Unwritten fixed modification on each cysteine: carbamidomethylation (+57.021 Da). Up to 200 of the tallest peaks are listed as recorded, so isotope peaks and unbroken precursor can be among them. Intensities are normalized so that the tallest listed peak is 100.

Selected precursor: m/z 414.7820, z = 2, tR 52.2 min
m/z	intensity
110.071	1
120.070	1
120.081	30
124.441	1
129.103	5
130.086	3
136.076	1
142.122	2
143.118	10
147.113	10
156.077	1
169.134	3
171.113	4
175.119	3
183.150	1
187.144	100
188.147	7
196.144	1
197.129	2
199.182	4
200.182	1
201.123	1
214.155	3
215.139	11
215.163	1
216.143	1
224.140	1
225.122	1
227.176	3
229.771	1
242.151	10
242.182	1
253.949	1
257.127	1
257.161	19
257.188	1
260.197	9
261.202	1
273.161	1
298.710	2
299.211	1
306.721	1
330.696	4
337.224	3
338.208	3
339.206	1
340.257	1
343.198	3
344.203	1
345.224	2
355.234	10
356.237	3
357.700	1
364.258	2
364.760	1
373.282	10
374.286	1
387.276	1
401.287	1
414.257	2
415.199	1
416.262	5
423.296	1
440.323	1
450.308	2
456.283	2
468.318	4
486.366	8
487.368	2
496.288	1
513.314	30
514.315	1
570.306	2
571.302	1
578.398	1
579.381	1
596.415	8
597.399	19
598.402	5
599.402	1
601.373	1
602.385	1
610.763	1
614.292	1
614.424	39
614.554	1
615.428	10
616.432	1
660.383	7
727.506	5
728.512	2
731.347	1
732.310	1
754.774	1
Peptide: TIQILLK
How sure: 99%
Other contenders: -
Modifications: none
Theoretical neutral mass: 827.5480 Da
Error: +1.7 ppm
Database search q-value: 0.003
Protein's organism: Mus musculus
Precursor neutral mass: 827.549 Da
Cleavage: one end was not made by the enzyme
Order not shown by the fragments: none
Fragment matches: 129.10 is y1-H2O, 130.09 is y1-NH3, 147.11 is y1, 187.14 is a2, 188.15 is a2 13C, 197.13 is b2-H2O, 199.18 is IL-CO internal, 214.16 is IQ-CO internal, 215.14 is b2, 216.14 is b2 13C, 227.18 is IL internal, 242.15 is IQ internal, 260.20 is y2, 261.20 is y2 13C, 340.26 is ILL internal, 343.20 is b3, 344.20 is b3 13C, 355.23 is IQI internal, 356.24 is IQI internal 13C, 364.26 is y6 2+, 364.76 is y6 2+ 13C, 373.28 is y3, 374.29 is y3 13C, 456.28 is b4, 468.32 is IQIL internal, 486.37 is y4, 487.37 is y4 13C, 597.40 is y5-NH3, 598.40 is y5-NH3 13C, 599.40 is y5-NH3 13C2, 614.42 is y5, 615.43 is y5 13C, 616.43 is y5 13C2, 727.51 is y6, 728.51 is y6 13C

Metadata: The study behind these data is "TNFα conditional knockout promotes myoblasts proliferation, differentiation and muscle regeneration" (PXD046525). Sample source (organism): Mus musculus. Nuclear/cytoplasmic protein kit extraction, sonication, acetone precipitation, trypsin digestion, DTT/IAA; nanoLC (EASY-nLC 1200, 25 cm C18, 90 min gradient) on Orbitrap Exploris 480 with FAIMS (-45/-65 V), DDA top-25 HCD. Recorded for this sample: material: primary myoblasts; genotype: floxed control (Tnf flox); time: 2 days differentiation; extract: cytoplasmic protein fraction. The digesting enzyme was trypsin. Spectra were recorded on Orbitrap Exploris 480 using HCD fragmentation.